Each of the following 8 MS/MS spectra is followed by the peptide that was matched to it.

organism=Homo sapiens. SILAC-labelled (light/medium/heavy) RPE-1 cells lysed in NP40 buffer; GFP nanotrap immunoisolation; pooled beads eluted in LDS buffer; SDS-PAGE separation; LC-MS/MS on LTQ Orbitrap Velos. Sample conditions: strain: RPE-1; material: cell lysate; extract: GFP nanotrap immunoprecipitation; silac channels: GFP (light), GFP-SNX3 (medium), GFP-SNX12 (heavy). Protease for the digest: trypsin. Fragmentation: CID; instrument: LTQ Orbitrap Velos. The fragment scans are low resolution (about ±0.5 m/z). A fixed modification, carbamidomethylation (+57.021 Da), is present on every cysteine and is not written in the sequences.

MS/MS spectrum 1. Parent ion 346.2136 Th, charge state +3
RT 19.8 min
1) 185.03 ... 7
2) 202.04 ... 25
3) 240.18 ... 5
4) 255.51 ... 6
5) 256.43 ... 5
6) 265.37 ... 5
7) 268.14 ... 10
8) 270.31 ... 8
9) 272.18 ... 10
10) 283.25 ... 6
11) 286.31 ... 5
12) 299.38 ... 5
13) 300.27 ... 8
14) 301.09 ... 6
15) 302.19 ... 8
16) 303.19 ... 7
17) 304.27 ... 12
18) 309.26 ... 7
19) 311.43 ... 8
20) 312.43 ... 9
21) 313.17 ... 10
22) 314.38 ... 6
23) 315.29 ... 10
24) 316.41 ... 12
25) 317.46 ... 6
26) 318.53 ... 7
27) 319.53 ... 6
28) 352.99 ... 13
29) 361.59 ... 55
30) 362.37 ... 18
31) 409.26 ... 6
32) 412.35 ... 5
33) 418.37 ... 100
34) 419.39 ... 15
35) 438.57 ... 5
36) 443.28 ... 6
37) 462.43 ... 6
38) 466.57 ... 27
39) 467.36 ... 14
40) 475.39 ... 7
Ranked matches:
* SNLPDNLK(+4)K(+4), probability 0.99
Chemical formula: C44H69[2H]8N13O15; Calculated mass: 1035.6164 Da; Error: +2.5 ppm; Order not fixed by the main ion series: S1-N2, D5-L7
Fragment annotation: 418.37: y7^2; 361.59: y6^2; 202.04: b2; 315.29: b3; 313.17: y5^2; 283.25: y2; 412.35: b4

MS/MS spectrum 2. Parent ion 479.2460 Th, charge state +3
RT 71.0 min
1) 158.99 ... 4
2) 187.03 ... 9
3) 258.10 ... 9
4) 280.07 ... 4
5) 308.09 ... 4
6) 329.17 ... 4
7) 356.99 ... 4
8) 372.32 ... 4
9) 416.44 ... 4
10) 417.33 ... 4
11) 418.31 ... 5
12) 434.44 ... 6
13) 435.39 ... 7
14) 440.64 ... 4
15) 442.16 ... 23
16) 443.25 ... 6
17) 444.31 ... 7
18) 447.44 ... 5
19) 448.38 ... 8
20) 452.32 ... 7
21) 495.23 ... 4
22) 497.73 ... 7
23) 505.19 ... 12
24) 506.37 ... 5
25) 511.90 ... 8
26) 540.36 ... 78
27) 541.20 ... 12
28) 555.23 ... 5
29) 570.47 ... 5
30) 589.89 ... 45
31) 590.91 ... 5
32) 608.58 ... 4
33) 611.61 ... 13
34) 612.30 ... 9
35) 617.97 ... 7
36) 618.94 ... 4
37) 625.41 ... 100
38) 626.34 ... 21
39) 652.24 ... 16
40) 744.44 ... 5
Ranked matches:
* GEAVGVHCALGFGR(+6), probability 0.99
Chemical formula: C55[13C]6H96N20O18S; Calculated mass: 1434.7133 Da; Error: +2.0 ppm; Order not fixed by the main ion series: G1-E2, V6-A9, G11-R14
Fragment annotation: 625.41: y12^2; 540.36: y10^2; 589.89: y11^2; 442.16: y4; 258.10: b3; 187.03: b2; 511.90: y9^2; 497.73: b10^2; 443.25: y4+i; 555.23: y5; 158.99: a2; 495.23: b6-H2O

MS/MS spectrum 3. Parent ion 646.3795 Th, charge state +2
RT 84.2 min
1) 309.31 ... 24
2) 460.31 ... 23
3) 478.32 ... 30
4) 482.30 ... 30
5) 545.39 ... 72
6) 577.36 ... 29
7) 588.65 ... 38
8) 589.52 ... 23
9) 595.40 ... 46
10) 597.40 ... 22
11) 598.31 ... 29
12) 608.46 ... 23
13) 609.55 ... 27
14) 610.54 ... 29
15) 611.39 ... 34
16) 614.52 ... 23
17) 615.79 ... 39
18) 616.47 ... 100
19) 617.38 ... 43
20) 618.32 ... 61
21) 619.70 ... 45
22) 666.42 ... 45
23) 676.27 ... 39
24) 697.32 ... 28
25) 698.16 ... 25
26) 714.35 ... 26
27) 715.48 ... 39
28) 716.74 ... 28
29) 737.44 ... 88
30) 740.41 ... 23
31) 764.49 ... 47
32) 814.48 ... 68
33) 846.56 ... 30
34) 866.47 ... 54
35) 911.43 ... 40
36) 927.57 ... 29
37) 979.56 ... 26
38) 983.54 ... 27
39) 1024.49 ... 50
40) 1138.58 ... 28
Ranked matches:
* LAQLEAALQQAK(+8), probability 0.99
Chemical formula: C50[13C]6H98N14[15N]2O18; Calculated mass: 1290.7387 Da; Error: +4.4 ppm; Order not fixed by the main ion series: L1-Q3, Q9-K12
Fragment annotation: 737.44: y7; 866.47: y8; 595.40: y5; 666.42: y6; 482.30: y4; 577.36: y5-H2O; 697.32: b7; 979.56: y9

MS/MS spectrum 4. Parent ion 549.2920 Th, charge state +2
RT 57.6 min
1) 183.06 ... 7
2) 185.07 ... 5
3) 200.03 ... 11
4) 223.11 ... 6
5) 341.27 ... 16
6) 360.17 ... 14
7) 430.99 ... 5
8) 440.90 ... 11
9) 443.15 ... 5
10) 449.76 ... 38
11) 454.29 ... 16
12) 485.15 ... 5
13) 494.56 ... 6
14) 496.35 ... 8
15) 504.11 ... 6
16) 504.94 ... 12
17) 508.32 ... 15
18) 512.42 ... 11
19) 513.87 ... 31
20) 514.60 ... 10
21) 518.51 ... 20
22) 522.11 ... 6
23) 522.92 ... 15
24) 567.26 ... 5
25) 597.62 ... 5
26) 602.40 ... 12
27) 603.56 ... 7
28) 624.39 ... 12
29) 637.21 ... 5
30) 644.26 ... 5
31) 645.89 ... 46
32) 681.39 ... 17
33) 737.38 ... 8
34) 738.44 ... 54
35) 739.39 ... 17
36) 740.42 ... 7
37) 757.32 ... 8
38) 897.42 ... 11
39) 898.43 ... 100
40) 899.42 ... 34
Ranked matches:
* AQCGGGLLGVR(+10), probability 0.99
Chemical formula: C38[13C]6H78N12[15N]4O14S; Calculated mass: 1096.5687 Da; Error: +0.7 ppm; Order not fixed by the main ion series: G9-V10
Fragment annotation: 898.43: y9; 738.44: y8; 449.76: y9^2; 899.42: y9+i; 513.87: y10^2; 681.39: y7; 739.39: y8+i; 341.27: y3; 454.29: y4; 360.17: b3; 624.39: y6; 200.03: b2; 757.32: b8; 183.06: b2-NH3; 644.26: b7; 567.26: y5; 185.07: y1

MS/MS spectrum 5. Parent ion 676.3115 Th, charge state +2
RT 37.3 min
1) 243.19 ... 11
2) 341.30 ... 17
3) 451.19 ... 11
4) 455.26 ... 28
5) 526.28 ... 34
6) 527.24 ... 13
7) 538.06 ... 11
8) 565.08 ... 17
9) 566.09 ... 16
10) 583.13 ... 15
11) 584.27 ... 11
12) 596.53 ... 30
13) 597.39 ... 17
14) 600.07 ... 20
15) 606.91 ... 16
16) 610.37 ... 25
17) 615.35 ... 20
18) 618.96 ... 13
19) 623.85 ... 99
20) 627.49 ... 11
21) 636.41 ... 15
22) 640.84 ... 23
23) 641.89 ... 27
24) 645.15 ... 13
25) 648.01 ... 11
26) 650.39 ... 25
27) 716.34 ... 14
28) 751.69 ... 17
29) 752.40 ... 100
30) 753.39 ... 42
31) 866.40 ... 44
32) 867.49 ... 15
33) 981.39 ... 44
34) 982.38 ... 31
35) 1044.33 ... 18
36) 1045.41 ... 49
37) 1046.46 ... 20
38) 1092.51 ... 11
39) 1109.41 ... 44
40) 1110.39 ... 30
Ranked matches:
* NQQDNPEANWK(+8), probability 0.99
Chemical formula: C50[13C]6H82N16[15N]2O21; Calculated mass: 1350.6044 Da; Error: +3.0 ppm; Order not fixed by the main ion series: N1-Q2, P6-E7, W10-K11
Fragment annotation: 752.40: y6; 981.39: y8; 1109.41: y9; 866.40: y7; 753.39: y6+i; 526.28: y4; 982.38: y8+i; 1110.39: y9+i; 455.26: y3; 610.37: y10-H2O^2; 341.30: y2; 867.49: y7+i; 583.13: b5-NH3; 527.24: y4+i; 243.19: b2; 1092.51: y9-NH3

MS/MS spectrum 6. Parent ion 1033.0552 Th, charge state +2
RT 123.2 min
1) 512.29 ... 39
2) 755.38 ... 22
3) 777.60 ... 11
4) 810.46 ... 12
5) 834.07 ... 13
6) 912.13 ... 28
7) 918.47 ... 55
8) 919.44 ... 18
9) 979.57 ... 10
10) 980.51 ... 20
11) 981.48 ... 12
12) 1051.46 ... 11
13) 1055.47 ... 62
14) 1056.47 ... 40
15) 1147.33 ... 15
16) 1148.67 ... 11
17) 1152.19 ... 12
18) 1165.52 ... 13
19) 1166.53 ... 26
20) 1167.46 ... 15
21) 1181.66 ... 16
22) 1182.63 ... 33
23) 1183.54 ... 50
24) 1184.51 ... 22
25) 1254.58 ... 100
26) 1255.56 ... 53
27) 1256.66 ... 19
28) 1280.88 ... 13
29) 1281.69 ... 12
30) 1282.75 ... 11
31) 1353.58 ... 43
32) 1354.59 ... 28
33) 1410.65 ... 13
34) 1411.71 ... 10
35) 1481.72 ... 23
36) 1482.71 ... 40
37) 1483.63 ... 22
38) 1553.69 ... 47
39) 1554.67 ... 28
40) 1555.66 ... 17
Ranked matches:
* LEGVLAEVAQHYQDTLIR(+10), probability 0.99
Chemical formula: C85[13C]6H147N21[15N]4O29; Calculated mass: 2064.0879 Da; Error: +3.8 ppm; Order not fixed by the main ion series: L1-E2, G3-V4, Q13-R18
Fragment annotation: 1254.58: y10; 1055.47: y8; 918.47: y7; 1255.56: y10+i; 1183.54: y9; 1553.69: y13; 1353.58: y11; 1482.71: y12; 1056.47: y8+i; 512.29: y4 or b5; 912.13: y16^2; 1354.59: y11+i; 1554.67: y13+i; 1166.53: y9-NH3; 755.38: y6; 1483.63: y12+i; 1184.51: y9+i; 919.44: y7+i; 1167.46: y9-NH3+i; 834.07: y14^2; 1165.52: y9-H2O; 1410.65: a13; 777.60: y13^2 or b14^2

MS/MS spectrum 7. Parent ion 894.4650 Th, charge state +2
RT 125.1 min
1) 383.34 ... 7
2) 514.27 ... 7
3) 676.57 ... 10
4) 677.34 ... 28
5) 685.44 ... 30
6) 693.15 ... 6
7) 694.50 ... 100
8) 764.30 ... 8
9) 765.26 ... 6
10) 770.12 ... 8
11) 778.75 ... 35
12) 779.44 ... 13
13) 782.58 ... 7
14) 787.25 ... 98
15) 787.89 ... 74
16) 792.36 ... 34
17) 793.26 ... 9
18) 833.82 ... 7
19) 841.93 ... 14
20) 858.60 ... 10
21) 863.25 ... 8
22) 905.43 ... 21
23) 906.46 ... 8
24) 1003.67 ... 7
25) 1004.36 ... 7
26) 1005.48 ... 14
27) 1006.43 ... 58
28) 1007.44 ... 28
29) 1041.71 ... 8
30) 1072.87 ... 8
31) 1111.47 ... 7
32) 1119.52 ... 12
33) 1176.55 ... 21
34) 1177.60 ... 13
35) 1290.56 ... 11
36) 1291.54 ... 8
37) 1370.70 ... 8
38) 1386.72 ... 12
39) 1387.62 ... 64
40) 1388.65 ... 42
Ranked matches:
* ITWPNGLTLDYVTER(+10), probability 0.99
Chemical formula: C75[13C]6H124N16[15N]4O25; Calculated mass: 1786.9129 Da; Error: +1.4 ppm; Order not fixed by the main ion series: I1-T2, V12-R15
Fragment annotation: 694.50: y12^2; 787.25: y13^2; 1387.62: y12; 1006.43: y8; 1388.65: y12+i; 792.36: y6; 685.44: y12-H2O^2; 1007.44: y8+i; 677.34: y5; 905.43: y7; 1176.55: y10; 1177.60: y10+i; 1119.52: y9; 1290.56: y11; 793.26: y6+i; 906.46: y7+i; 1370.70: y12-NH3; 764.30: b7-H2O; 1291.54: y11+i; 1111.47: b10; 383.34: b3-H2O; 514.27: y4

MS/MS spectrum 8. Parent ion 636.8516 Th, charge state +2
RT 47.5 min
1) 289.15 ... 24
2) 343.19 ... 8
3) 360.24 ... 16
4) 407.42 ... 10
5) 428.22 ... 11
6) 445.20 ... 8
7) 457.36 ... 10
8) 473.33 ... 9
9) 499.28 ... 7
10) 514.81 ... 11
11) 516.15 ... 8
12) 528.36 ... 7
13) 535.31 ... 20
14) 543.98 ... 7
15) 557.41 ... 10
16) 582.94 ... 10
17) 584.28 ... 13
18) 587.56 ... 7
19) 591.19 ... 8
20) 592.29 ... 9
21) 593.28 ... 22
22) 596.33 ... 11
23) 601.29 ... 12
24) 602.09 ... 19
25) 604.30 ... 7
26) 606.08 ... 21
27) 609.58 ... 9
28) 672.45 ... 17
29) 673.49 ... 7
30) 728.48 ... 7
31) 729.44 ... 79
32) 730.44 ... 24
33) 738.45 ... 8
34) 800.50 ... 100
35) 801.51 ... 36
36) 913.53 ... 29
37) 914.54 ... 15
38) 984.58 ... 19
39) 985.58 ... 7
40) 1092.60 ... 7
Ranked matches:
* CGAALAGHQLIR(+6), probability 0.99
Chemical formula: C47[13C]6H91N19O15S; Calculated mass: 1271.6864 Da; Error: +1.8 ppm; Order not fixed by the main ion series: C1-G2
Fragment annotation: 800.50: y7; 729.44: y6; 801.51: y7+i; 913.53: y8; 289.15: b3; 730.44: y6+i; 535.31: y4; 984.58: y9; 672.45: y5; 360.24: b4; 914.54: y8+i; 601.29: b7; 457.36: y8^2; 407.42: y3; 473.33: b5; 738.45: b8; 445.20: a5; 985.58: y9+i; 673.49: y5+i; 1092.60: b11; 528.36: y10^2